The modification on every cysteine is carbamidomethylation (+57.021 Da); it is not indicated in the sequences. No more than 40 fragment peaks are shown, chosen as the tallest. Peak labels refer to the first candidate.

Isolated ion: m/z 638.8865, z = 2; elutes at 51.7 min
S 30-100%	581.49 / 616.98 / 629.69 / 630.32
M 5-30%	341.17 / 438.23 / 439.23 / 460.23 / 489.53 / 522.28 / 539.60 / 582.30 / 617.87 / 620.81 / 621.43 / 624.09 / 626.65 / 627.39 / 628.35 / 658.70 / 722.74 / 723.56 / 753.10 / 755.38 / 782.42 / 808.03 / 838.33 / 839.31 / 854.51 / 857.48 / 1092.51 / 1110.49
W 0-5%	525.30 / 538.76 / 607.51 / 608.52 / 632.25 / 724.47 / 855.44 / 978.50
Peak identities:
m/z 755.38: y6
m/z 1110.49: y9 +LLE
m/z 522.28: b4
m/z 782.42: b6 +LF
m/z 978.50: b8 +PV
m/z 629.69: p-H2O++
Possible peptides: {"R(+10)LLELFPVNR(+10)": "95%"}
Theoretical neutral mass: 1275.7566 Da; Precursor mass error: +1.4 ppm; Bonds covered: 4 of 9; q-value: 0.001; Species: Homo sapiens; Observed mass: 1275.758 Da; Residues the ladder does not order: L2-E4, L5-F6, P7-V8, N9-R10

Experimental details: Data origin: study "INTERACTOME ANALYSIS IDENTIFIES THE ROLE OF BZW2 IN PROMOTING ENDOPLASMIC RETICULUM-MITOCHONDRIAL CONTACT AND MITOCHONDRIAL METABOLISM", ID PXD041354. Sampled organism(s): Homo sapiens. Protein digestion was performed with trypsin. Measured on Orbitrap Fusion (CID). The fragment scans are low resolution (about ±0.5 m/z).